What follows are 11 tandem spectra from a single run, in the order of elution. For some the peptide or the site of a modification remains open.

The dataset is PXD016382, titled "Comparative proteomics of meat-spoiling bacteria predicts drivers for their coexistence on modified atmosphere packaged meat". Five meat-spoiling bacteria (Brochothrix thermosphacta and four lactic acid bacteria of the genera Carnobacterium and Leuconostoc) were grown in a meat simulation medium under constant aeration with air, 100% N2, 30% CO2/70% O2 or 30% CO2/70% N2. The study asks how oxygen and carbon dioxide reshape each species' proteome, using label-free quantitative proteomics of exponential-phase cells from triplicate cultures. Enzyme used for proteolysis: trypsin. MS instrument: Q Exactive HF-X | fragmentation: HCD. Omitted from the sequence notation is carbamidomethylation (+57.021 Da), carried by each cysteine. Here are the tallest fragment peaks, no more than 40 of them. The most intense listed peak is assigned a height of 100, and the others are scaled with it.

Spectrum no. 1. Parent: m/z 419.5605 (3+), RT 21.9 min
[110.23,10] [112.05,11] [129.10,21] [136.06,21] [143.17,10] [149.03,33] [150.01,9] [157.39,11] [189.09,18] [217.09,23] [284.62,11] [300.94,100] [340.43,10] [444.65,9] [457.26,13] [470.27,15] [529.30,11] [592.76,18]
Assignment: no confident match

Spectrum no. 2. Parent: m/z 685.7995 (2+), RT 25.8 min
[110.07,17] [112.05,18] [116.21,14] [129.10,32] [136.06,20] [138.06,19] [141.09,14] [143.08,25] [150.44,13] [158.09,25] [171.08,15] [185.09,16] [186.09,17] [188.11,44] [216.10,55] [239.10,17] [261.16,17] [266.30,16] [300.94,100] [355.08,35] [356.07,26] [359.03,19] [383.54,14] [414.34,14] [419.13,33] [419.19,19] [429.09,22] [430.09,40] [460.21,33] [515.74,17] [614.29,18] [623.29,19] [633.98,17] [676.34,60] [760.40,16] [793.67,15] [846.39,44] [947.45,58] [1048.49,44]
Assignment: no confident match

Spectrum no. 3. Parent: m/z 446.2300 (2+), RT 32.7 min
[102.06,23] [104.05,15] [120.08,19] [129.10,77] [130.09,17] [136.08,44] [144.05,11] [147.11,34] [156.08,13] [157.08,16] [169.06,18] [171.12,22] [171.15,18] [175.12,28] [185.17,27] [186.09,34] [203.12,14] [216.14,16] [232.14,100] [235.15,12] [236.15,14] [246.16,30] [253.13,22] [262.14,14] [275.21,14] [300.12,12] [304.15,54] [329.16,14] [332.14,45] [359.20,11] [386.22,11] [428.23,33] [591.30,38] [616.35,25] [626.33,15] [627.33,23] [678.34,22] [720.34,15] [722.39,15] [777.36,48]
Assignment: unassigned

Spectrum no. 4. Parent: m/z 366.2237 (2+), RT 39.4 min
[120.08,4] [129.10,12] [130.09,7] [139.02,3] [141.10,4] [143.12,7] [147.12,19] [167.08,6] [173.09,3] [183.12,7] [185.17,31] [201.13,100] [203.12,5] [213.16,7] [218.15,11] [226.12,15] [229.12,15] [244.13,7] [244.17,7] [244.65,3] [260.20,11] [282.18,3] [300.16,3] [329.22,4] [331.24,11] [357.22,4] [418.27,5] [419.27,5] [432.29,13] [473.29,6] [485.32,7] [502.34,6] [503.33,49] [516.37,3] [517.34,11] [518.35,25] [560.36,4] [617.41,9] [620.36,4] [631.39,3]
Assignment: DLATALK
Reliability: probable
Modified residues: none
Monoisotopic mass: 730.4225 Da
Error: +14.1 ppm
Share of listed intensity explained: 60%
Bond coverage: 5 of 6
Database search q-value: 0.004
Assigned peaks: 129.10 is y1-H2O+, 130.09 is y1-NH3+, 147.12 is y1+, 173.09 is int. AT, 201.13 is a2+, 226.12 is int. ATA-H2O, 229.12 is b2+, 244.13 is int. ATA, 260.20 is y2+, 300.16 is b3+, 331.24 is y3+, 357.22 is prec-H2O++, 432.29 is y4+, 485.32 is y5-H2O+, 503.33 is y5+

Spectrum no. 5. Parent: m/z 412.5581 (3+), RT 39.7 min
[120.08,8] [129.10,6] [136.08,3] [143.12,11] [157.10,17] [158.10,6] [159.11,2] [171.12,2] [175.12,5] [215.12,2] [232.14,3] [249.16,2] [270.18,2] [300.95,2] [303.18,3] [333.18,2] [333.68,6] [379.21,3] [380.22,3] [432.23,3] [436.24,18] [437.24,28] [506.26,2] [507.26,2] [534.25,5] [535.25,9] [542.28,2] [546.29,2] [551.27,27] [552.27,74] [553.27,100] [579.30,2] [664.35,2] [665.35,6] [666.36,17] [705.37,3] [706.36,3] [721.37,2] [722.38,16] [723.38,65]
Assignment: unidentified

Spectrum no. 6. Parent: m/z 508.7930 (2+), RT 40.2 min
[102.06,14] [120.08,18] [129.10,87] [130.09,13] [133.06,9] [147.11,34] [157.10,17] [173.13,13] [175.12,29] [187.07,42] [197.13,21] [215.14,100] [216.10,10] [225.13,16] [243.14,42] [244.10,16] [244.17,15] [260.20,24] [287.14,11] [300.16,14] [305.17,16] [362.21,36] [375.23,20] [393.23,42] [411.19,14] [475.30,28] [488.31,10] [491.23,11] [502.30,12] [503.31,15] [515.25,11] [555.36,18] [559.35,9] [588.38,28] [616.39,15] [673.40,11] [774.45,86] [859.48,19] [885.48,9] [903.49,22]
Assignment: IETNAIDLK
Reliability: secure
Modified residues: none
Monoisotopic mass: 1015.5550 Da
Error: +16.2 ppm
Share of listed intensity explained: 55%
Bond coverage: 8 of 8
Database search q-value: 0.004
Assigned peaks: 102.06 is immonium E, 129.10 is y1-H2O+, 130.09 is y1-NH3+, 147.11 is y1+, 215.14 is a2+, 216.10 is int. TN, 225.13 is b2-H2O+, 243.14 is b2+, 260.20 is y2+, 287.14 is int. TNA, 300.16 is int. AID, 375.23 is y3+, 488.31 is y4+, 559.35 is y5+, 673.40 is y6+, 774.45 is y7+, 885.48 is y8-H2O+, 903.49 is y8+

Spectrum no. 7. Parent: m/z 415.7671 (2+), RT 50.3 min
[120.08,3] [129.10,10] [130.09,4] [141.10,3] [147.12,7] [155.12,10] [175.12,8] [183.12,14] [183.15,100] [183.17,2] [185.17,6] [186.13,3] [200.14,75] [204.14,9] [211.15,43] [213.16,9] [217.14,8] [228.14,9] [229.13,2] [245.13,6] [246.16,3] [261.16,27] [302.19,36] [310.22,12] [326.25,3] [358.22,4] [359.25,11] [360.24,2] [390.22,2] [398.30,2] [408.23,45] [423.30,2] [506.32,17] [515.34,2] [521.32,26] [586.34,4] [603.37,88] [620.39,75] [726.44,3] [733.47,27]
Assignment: not identified

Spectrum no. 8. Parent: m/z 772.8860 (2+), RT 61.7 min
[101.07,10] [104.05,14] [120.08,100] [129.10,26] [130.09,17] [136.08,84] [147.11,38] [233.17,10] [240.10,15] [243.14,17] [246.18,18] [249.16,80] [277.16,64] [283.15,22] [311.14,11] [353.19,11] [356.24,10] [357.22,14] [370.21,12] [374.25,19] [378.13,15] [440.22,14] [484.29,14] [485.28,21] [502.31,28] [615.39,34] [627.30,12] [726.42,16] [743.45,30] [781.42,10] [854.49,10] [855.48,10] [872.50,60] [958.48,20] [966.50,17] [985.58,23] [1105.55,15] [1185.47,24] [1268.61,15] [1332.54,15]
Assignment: YLYFFDGGHIAEL
Reliability: favoured
Assigned peaks: 120.08 is immonium F, 136.08 is immonium Y, 243.14 is y2-H2O+, 249.16 is a2+, 277.16 is b2+, 283.15 is int. YF-CO, 311.14 is int. YF, 440.22 is b3+, 958.48 is y9+, 1105.55 is y10+, 1268.61 is y11+
Probable co-eluting peptide: MKDNSMTFDDFLEQLQQVK, 3+, precursor 773.04. Ions: 147.11 is y1+, 246.18 is y2+, 374.25 is y3+, 502.31 is y4+, 615.39 is y5+, 743.45 is y6+, 872.50 is y7+, 985.58 is y8+, 1185.47 is b10+, 1332.54 is b11+

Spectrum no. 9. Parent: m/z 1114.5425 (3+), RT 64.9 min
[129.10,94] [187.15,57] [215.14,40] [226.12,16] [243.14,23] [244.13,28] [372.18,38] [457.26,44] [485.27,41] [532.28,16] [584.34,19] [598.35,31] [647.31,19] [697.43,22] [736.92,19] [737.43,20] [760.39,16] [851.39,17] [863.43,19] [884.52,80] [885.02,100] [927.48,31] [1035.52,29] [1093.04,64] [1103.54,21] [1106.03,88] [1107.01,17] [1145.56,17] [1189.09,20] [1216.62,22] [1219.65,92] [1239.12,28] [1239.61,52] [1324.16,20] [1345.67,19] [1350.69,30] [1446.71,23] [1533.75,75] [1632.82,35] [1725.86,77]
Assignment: unassigned

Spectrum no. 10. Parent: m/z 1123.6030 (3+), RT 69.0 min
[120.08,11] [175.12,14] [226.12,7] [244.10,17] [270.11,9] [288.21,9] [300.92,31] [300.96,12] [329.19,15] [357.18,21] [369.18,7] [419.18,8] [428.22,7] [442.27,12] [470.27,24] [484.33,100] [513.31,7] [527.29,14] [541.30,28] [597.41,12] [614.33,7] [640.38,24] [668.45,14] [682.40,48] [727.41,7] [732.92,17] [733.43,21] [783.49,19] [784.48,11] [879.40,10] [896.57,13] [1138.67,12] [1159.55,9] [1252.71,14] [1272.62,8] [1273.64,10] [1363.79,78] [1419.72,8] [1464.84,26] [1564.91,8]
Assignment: AGDLIAVSGMEDIFVGETVTPQNQLDALPVLR
Reliability: secure
Modified residues: none
Monoisotopic mass: 3367.7334 Da
Error: +16.0 ppm
Share of listed intensity explained: 77%
Bond coverage: 19 of 31
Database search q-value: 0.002
Assigned peaks: 120.08 is immonium F, 175.12 is y1+, 226.12 is int. PQ, 244.10 is b3+, 288.21 is y2+, 329.19 is a4+, 357.18 is b4+, 442.27 is a5+, 470.27 is b5+, 484.33 is y4+, 513.31 is a6+, 541.30 is b6+, 597.41 is y5+, 640.38 is b7+, 668.45 is y6+, 682.40 is y12++, 727.41 is b8+, 732.92 is y13++, 783.49 is y7+, 896.57 is y8+, 1138.67 is y10+, 1159.55 is b12+, 1272.62 is b13+, 1363.79 is y12+, 1419.72 is b14+, 1464.84 is y13+

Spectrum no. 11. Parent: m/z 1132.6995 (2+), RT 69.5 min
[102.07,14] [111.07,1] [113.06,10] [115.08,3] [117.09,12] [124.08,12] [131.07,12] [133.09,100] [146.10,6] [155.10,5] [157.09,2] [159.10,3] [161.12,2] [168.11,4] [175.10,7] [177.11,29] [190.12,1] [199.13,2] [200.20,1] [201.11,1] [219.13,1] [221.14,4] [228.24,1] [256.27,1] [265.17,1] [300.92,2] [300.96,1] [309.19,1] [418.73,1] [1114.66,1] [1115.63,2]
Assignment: no peptide assigned